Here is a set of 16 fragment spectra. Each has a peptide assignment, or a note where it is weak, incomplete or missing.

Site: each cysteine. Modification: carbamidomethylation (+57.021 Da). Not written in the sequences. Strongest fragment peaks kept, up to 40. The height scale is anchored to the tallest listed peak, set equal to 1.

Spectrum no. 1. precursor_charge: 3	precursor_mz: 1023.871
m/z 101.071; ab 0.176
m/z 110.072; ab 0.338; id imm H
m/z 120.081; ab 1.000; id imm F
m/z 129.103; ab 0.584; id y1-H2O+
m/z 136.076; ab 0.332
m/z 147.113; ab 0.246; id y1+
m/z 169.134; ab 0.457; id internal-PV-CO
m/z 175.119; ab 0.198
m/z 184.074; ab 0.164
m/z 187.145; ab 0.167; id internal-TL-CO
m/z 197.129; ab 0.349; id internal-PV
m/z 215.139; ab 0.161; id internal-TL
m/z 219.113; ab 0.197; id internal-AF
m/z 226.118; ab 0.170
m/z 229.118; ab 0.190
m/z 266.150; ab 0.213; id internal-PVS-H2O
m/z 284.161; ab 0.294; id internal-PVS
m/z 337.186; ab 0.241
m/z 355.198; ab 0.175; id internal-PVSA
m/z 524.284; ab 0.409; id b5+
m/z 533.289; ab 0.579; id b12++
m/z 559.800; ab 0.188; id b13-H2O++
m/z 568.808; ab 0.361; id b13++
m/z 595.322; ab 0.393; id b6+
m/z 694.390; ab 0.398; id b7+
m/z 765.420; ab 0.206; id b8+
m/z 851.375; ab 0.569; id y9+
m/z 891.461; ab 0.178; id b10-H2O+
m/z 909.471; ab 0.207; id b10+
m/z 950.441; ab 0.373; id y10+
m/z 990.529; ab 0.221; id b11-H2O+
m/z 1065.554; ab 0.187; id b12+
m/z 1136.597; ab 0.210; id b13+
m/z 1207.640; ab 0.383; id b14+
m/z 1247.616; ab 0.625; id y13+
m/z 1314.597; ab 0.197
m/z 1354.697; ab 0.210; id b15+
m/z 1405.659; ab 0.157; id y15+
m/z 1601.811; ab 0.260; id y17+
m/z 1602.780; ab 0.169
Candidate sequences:
1) TTLAHAVAGSVGAAFIPVSAPSIVGGTSGESEK as its M+1 isotope, probability 0.90
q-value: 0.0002

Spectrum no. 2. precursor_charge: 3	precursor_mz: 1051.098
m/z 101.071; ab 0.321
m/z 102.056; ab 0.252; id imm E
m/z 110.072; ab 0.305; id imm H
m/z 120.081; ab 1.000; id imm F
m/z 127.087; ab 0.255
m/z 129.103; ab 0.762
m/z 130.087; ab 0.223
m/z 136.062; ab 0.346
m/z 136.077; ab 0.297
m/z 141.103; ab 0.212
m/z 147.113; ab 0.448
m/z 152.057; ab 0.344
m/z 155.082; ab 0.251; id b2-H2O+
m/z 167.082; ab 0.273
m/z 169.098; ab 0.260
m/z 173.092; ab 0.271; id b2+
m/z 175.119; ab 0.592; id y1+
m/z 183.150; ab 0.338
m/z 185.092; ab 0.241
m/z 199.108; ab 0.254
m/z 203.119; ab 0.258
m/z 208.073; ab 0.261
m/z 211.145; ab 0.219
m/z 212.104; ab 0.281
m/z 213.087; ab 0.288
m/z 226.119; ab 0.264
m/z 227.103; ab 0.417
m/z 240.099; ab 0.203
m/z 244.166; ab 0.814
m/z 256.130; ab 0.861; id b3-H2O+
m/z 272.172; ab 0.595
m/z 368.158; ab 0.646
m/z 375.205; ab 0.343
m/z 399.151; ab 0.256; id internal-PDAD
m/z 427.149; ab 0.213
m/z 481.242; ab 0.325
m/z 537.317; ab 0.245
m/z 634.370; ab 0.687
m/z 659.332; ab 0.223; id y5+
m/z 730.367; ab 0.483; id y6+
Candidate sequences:
1) TATFPDADEAGGESTTAAHS(+79.97)GGGHDAPNWSR as its M+1 isotope, probability 0.30
2) TATFPDADEAGGES(+79.97)TTAAHSGGGHDAPNWSR as its M+1 isotope, probability 0.10
3) TAT(+79.97)FPDADEAGGESTTAAHSGGGHDAPNWSR as its M+1 isotope, probability 0.05
4) TATFPDADEAGGESTT(+79.97)AAHSGGGHDAPNWSR as its M+1 isotope, probability 0.05
The site of the modification is ambiguous.

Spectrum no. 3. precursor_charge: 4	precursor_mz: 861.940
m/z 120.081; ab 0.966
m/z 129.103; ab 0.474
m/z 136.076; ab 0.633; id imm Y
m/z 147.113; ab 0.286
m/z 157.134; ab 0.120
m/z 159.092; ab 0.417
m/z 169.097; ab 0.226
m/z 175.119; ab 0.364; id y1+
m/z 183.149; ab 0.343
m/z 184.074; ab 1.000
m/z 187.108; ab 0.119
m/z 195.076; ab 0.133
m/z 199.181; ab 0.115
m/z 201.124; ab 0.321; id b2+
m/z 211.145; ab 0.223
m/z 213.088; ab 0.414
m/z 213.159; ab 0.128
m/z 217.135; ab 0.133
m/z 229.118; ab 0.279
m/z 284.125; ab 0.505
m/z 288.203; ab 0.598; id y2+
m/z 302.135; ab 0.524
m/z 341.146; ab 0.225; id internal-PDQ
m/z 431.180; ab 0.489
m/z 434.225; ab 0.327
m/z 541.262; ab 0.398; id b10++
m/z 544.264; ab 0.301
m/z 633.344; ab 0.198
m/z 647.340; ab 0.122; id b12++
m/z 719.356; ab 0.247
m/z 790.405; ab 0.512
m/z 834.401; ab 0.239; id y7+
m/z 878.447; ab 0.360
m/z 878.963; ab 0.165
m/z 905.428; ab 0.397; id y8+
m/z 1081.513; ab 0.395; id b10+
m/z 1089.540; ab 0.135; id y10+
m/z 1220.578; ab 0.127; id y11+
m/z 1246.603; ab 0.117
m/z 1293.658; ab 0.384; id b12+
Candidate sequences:
1) ISGTHDEILDLVYLLPDQSLMALATNSEDIR as its M+2 isotope, probability 0.80
2) ISGTHDEILDLVYLLPDQ(+0.98)SLMALATNSEDIR as its M+1 isotope, probability 0.10
The extra dalton could be deamidation or an isotope peak.

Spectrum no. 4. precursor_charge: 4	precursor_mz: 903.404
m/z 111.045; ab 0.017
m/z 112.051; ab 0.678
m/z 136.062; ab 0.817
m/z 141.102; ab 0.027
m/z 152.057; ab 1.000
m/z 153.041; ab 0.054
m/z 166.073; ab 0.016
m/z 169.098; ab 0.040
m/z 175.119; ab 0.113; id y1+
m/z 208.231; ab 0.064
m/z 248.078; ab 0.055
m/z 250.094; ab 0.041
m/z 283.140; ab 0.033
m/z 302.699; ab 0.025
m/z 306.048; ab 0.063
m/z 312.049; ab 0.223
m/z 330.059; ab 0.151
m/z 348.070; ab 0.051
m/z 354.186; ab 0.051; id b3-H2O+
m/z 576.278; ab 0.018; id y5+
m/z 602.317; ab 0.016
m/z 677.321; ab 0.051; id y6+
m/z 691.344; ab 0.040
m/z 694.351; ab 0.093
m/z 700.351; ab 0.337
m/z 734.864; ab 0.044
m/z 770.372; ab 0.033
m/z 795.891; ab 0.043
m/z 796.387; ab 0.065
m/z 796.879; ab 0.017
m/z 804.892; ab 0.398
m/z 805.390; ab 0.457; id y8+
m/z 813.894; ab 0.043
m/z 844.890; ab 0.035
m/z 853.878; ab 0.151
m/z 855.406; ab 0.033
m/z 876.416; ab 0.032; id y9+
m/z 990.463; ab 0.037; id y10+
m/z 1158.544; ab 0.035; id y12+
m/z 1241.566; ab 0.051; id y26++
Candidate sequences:
1) RNTGGSGSASAT(+79.97)PGNGDENRGTGPATPANAGATANTDR as its M+2 isotope, probability 0.25
2) RNTGGSGSAS(+79.97)ATPGNGDENRGTGPATPANAGATANTDR as its M+2 isotope, probability 0.10
3) RNTGGSGS(+79.97)ASATPGNGDENRGTGPATPANAGATANTDR as its M+2 isotope, probability 0.05
4) RNTGGS(+79.97)GSASATPGNGDENRGTGPATPANAGATANTDR as its M+2 isotope, probability 0.05
The site of the modification is ambiguous.

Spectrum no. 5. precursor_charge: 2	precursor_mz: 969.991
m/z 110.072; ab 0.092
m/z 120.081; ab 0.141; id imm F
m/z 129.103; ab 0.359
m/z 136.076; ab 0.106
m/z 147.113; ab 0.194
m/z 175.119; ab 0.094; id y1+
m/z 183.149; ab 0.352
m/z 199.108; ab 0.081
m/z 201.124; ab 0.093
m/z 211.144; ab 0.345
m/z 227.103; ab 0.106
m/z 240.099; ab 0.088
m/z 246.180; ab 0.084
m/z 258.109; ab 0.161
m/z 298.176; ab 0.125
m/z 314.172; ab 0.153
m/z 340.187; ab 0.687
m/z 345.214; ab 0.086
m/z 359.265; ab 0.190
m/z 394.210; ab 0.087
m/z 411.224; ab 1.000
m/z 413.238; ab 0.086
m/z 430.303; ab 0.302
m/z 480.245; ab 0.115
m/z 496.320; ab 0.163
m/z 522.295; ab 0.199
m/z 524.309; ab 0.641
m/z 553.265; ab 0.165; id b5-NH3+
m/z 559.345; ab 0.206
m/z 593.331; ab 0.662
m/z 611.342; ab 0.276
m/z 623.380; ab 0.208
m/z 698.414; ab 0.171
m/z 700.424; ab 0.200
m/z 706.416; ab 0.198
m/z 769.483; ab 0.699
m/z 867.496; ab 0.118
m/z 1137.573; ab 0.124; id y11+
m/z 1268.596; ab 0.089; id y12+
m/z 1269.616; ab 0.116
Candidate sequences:
1) QVDNLVMGGFVTSSQAQR as its M+2 isotope, probability 0.55
2) PETEGRKICHVEQTPR as its M+2 isotope, probability 0.10
The evidence is split between these peptides.

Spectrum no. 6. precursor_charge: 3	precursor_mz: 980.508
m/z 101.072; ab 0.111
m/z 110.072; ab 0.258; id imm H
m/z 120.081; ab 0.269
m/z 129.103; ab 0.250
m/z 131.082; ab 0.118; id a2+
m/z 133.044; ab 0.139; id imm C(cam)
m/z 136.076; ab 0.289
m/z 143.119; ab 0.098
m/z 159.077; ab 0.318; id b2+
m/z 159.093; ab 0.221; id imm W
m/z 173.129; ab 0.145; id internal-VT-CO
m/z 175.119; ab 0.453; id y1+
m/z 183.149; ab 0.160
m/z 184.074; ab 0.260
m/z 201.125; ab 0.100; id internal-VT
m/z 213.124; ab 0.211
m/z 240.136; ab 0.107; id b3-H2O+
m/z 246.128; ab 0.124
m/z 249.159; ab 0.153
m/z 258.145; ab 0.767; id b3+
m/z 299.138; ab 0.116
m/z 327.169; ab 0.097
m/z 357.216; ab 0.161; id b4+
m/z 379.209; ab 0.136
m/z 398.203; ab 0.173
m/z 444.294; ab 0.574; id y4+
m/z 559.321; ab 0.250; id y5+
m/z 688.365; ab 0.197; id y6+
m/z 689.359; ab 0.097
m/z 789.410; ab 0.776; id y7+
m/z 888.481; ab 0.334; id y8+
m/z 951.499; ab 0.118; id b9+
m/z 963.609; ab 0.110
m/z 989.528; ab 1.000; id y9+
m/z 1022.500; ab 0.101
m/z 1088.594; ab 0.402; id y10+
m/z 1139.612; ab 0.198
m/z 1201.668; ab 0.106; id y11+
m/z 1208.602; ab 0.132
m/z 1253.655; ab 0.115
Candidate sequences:
1) SAVVSALWHPLGVN(+0.98)GSCLVTVTEDAVVR as its M+2 isotope, probability 0.85

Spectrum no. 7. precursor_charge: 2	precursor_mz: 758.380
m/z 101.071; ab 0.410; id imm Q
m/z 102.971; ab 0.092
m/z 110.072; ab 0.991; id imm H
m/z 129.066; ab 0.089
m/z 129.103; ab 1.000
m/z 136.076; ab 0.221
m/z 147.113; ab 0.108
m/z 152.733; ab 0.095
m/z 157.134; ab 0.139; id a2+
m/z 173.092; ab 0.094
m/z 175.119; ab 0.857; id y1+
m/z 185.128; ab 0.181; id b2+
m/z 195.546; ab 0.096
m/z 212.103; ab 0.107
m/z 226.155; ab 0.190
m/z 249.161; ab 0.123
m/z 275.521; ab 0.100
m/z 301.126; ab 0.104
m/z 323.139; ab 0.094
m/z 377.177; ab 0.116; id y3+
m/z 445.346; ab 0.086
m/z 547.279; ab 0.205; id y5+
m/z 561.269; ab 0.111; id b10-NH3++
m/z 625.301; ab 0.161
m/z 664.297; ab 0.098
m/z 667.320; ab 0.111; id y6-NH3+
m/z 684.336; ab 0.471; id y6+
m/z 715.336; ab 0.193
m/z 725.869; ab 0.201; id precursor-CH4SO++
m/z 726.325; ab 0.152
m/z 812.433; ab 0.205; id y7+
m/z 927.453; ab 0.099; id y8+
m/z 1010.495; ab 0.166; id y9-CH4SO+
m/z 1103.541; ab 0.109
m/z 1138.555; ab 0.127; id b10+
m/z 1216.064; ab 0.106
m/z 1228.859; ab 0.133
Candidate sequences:
1) LAQQM(+15.99)DKHGLSDR as its M+1 isotope, probability 0.99
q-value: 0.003

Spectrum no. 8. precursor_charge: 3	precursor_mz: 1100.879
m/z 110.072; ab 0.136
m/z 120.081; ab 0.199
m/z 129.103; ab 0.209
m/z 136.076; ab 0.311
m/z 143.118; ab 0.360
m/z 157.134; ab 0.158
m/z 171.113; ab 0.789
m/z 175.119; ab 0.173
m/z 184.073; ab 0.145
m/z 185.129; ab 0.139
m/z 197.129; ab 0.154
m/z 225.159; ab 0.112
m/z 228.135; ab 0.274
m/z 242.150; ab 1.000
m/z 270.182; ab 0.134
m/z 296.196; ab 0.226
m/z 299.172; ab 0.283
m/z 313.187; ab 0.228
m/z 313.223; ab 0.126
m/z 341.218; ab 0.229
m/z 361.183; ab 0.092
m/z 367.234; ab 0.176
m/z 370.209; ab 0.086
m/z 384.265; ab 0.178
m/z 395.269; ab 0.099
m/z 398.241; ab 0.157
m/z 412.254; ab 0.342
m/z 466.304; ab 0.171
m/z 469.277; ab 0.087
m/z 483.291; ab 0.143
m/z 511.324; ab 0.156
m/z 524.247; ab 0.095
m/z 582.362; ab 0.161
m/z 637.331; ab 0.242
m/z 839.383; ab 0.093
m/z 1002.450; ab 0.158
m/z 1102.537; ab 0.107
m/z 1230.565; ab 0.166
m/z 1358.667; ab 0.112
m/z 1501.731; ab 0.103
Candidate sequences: unassigned

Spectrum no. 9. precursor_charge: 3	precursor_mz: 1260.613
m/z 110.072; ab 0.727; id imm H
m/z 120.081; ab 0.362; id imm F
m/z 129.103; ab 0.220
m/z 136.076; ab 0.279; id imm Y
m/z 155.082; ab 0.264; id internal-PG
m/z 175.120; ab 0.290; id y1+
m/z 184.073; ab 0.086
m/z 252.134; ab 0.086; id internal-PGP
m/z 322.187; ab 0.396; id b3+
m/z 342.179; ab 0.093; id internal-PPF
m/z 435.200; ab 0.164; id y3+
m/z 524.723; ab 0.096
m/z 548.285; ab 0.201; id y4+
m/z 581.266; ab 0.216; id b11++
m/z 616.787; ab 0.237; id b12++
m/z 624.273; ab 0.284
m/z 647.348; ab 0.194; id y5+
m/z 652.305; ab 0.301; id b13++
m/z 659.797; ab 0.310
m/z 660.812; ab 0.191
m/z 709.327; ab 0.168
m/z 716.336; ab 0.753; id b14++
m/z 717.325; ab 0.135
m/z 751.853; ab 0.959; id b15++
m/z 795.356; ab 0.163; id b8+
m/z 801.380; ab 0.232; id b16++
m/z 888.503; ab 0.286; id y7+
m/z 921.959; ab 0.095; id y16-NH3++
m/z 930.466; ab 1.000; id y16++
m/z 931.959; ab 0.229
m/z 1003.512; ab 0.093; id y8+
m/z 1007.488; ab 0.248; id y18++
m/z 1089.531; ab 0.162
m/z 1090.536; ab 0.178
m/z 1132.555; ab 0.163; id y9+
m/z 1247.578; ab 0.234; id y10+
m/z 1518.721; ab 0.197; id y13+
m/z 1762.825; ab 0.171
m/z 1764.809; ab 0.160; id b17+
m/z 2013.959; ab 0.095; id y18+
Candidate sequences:
1) LAHGESAETQHAAQAVYPGPPFGTLDEDLQVLMER as its M+2 isotope, probability 0.99
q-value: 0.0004

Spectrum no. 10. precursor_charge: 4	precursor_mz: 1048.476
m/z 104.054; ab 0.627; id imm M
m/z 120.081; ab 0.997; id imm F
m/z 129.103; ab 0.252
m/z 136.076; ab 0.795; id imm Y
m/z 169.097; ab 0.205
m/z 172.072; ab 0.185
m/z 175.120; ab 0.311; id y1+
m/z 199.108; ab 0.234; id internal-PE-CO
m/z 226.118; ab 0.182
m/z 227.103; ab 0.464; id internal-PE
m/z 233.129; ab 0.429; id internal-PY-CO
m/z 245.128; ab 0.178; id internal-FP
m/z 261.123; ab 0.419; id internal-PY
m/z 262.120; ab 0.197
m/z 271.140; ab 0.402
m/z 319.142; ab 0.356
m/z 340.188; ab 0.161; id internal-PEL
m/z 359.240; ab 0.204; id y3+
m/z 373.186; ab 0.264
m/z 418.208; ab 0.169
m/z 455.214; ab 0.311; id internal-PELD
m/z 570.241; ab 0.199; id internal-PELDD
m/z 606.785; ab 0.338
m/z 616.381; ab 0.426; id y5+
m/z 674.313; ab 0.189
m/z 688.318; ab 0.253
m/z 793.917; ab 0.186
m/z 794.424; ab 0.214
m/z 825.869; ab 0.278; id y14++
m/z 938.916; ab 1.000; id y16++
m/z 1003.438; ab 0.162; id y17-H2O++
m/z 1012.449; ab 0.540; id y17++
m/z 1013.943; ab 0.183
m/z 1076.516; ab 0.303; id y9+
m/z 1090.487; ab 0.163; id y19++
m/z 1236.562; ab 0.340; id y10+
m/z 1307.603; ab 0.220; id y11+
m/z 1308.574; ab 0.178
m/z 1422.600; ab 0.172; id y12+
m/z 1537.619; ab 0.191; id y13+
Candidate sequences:
1) AGMPYLGAVHGSDTNYIFN(+0.98)GVFPELDDACSEEDKELAR as its M+2 isotope, probability 0.65
2) AGMPYLGAVHGSDTN(+0.98)YIFNGVFPELDDACSEEDKELAR as its M+2 isotope, probability 0.15
3) AGMPYLGAVHGSDTNYIFNGVFPELDDACSEEDKELAR as its M+3 isotope, probability 0.10
The extra dalton could be deamidation or an isotope peak.

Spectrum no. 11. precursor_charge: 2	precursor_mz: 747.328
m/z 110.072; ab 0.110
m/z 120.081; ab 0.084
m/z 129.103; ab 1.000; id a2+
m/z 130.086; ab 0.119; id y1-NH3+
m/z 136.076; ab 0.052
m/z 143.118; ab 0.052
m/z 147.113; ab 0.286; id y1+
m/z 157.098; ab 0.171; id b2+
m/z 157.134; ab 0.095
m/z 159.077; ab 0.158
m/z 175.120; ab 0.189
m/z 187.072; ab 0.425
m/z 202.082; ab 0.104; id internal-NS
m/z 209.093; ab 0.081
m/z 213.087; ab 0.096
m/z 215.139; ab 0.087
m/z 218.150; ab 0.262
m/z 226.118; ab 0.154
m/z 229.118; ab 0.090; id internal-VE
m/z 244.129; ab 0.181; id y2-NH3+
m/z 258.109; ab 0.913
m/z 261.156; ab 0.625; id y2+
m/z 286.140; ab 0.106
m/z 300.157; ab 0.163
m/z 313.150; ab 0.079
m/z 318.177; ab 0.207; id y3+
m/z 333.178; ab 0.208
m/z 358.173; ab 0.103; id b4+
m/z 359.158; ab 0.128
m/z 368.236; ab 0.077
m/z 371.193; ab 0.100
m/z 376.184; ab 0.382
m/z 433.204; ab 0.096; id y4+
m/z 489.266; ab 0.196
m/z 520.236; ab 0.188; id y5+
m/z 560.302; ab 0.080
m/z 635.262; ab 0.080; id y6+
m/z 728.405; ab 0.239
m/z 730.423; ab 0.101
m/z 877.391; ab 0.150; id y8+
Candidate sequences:
1) GVNSCVELDSN(+0.98)GNK, probability 0.98
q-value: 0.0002

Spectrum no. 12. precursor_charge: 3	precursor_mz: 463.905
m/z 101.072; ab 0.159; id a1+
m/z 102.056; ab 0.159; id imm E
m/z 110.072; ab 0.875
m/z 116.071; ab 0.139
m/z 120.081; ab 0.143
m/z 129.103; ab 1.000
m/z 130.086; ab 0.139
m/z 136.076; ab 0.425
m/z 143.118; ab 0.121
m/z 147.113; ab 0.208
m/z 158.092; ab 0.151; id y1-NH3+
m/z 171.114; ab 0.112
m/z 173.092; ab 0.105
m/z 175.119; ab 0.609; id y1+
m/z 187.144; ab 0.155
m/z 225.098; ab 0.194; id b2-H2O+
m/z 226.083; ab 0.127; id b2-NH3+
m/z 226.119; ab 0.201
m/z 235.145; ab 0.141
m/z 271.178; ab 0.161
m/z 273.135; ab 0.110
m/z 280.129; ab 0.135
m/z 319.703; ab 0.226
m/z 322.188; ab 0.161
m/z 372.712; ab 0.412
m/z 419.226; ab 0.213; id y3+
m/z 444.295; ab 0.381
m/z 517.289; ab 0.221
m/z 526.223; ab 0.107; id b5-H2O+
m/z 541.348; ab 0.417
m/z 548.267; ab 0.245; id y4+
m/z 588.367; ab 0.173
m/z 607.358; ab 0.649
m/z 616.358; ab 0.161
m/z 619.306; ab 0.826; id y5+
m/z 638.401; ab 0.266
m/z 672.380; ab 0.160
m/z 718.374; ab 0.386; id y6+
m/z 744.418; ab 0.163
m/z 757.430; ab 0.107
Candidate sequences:
1) QNVSDKVAEE(+14.02)TR, probability 0.40

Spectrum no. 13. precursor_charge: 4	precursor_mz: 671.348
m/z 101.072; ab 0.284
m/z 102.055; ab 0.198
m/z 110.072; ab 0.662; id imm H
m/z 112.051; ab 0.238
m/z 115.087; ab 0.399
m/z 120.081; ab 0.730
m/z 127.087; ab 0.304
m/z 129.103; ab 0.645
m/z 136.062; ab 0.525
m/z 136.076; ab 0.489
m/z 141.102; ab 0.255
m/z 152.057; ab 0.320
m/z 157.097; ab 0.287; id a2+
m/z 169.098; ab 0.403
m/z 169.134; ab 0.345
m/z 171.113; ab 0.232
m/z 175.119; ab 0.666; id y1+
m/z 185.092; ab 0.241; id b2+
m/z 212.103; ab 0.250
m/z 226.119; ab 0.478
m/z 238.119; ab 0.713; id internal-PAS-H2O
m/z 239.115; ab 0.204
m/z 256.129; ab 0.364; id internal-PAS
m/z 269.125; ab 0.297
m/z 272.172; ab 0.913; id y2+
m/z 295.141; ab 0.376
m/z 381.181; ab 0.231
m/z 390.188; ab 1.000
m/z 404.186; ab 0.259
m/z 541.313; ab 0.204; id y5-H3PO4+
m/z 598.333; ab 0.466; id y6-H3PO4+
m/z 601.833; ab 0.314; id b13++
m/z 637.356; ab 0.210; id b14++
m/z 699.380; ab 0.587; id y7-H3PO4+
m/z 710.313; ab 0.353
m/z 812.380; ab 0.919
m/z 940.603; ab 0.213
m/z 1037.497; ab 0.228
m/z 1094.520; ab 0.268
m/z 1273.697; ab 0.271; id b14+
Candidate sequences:
1) SPVAALSHPASIAAPASVGSLTGSIS(+79.97)PR as its M+1 isotope, probability 0.50
2) SPVAALSHPASIAAPASVGSLTGS(+79.97)ISPR as its M+1 isotope, probability 0.35
3) SPAVALSHPASIAAPASVGSLTGS(+79.97)ISPR as its M+1 isotope, probability 0.05

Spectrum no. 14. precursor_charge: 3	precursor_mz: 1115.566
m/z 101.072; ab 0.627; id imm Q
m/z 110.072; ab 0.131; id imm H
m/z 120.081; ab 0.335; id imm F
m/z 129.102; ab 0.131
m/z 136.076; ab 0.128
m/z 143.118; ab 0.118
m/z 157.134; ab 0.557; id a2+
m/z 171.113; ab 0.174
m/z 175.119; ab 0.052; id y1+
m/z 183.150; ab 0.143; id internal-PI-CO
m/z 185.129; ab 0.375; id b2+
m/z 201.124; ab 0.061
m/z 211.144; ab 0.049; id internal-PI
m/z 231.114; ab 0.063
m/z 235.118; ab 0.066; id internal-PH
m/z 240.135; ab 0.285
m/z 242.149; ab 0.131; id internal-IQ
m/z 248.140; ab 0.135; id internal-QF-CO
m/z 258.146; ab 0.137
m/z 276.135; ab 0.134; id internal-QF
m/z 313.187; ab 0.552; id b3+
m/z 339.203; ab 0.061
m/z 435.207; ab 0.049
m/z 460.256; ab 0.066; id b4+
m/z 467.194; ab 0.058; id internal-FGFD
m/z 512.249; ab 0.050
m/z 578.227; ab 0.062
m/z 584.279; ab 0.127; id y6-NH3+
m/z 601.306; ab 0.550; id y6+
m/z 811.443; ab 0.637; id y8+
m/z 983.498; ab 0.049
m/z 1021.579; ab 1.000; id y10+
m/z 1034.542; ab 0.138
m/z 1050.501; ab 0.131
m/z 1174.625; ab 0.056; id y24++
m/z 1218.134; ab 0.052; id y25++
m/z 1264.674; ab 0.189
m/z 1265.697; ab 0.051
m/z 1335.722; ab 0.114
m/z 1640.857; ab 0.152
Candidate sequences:
1) AIQFGFDESPAITHSTPHAAGSVPIPIPGSNAR as its M+2 isotope, probability 0.90
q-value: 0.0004

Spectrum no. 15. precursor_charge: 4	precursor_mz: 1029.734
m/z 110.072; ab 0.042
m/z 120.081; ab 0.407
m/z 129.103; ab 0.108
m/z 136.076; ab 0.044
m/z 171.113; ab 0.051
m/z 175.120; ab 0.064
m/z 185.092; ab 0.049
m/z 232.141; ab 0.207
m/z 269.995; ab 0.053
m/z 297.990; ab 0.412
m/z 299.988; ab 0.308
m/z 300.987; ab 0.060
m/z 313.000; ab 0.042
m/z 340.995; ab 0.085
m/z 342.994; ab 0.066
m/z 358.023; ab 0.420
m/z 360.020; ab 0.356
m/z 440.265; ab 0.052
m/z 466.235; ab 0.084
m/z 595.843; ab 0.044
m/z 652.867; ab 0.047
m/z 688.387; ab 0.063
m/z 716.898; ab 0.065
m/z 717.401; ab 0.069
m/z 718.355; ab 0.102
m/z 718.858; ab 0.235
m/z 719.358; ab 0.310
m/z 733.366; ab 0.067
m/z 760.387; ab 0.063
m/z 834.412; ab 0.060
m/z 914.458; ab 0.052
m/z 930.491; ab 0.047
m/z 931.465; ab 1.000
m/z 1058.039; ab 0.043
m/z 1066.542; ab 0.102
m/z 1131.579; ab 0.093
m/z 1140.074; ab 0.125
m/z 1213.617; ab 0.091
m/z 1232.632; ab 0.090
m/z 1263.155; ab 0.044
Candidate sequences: no reliable match

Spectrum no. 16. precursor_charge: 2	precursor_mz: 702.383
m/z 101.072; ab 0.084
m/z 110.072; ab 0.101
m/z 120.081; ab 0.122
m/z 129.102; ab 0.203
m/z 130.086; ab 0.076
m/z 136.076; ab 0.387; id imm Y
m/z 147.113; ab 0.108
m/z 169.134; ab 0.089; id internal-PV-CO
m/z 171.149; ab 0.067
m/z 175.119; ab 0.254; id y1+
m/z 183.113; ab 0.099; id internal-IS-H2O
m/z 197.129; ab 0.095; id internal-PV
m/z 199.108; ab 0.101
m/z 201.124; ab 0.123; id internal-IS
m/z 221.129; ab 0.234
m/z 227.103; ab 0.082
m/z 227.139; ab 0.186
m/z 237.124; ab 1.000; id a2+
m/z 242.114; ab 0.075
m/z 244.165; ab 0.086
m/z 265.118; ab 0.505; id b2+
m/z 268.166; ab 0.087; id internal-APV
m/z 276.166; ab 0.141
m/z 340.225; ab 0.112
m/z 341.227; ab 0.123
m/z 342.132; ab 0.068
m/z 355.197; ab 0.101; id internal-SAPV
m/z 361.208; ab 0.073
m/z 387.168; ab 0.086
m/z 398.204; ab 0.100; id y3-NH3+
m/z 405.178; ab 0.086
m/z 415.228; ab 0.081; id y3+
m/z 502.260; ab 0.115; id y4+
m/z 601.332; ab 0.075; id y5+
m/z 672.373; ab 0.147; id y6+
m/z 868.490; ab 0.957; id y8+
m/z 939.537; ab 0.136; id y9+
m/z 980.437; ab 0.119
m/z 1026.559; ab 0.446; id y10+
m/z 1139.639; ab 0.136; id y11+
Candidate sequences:
1) TYISAPVAVSPE(+14.02)R, probability 0.90
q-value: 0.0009

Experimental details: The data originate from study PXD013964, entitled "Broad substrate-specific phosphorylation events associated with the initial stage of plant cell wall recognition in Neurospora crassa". Origin (species): Neurospora crassa. Digest: trypsin. For these measurements the instrument was Q Exactive.